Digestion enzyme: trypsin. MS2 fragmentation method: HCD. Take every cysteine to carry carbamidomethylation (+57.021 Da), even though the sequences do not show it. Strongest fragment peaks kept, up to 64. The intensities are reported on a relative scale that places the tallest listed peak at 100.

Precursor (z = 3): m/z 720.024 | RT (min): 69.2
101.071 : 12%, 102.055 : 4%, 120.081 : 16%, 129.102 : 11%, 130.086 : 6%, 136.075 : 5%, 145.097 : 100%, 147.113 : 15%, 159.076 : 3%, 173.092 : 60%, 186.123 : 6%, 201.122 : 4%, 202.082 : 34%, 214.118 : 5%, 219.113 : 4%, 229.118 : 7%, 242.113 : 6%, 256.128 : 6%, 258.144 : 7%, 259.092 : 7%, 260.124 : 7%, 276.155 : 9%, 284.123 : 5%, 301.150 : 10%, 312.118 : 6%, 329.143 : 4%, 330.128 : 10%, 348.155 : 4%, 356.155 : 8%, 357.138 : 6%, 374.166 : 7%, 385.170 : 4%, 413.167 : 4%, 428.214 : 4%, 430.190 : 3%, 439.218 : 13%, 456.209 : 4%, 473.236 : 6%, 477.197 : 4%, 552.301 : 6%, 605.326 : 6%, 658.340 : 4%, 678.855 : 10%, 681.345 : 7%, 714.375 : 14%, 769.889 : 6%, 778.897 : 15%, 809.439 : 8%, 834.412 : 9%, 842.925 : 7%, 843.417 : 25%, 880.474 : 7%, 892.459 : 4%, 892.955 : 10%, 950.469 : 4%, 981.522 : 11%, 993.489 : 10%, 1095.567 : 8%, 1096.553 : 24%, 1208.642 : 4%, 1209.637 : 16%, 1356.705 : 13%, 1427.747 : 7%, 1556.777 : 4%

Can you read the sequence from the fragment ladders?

Precursor neutral mass is 2157.050 Da (m/z 720.024, charge state 3+).

y series, read from the C-terminus, beginning at water plus a proton (19.018):
y1 147.113: +128.095 = K
y2 276.155: +129.042 = E
y3 439.218: +163.063 = Y
y4 552.301: +113.083 = L/I
y5 681.345: +129.044 = E
y6 809.439: +128.094 = K
y7 880.474: +71.035 = A
y8 981.522: +101.048 = T
y9 1096.553: +115.031 = a mass that would fit D
y10 1209.637: +113.084 = L/I
y11 1356.705: +147.068 = F
y12 1427.747: +71.042 = A
y13 1556.777: +129.030 = E
Delta mass, final y ion to intact peptide (MH+): 601.28 = a gap of unknown composition

b fragments, read from the N-terminus, starting with one proton (1.007):
b2 173.092: +172.085 = possibly A + T
b3 260.124: +87.032 = S
b4 374.166: +114.042 = N
b5 473.236: +99.070 = V

The complement of y 1556.777 lies 129.05 from b 473.236: E

Sequence with mass gaps: <172.085>SNVEEAFL<115.031>TAKELYEK. Leu and Ile weigh the same, so both are written L.

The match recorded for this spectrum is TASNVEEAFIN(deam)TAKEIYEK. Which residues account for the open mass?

172.085 Da is TA, whose residues add up to 172.085.
115.031 Da is N(deam), whose residues add up to 115.027.
Calculated mass 2157.048 Da; observed 2157.050 Da.

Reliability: almost certain, 99%
Matched peaks: 102.055: imm E, 120.081: imm F, 129.102: y1-H2O, 130.086: y1-NH3, 136.075: imm Y, 145.097: a2, 147.113: y1, 159.076: AS internal, 173.092: b2, 186.123: NV-CO internal, 201.122: VE-CO internal, 202.082: SN internal, 214.118: NV internal, 219.113: AF internal, 229.118: VE internal, 242.113: b3-H2O, 258.144: y2-H2O, 259.092: EE internal, 260.124: b3, 276.155: y2, 301.150: SNV internal, 312.118: EEA-H2O internal, 330.128: EEA internal, 348.155: EAF internal, 356.155: b4-H2O, 357.138: b4-NH3, 374.166: b4, 430.190: SNVE internal, 439.218: y3, 456.209: b5-NH3, 473.236: b5, 477.197: EEAF internal, 552.301: y4, 605.326: y10²⁺, 678.855: y11²⁺, 681.345: y5, 714.375: y12²⁺, 769.889: y13-H2O²⁺, 778.897: y13²⁺, 809.439: y6, 834.412: y14-H2O²⁺, 843.417: y14²⁺, 880.474: y7, 892.955: y15²⁺, 981.522: y8, 993.489: y17²⁺, 1096.553: y9, 1209.637: y10, 1356.705: y11, 1427.747: y12, 1556.777: y13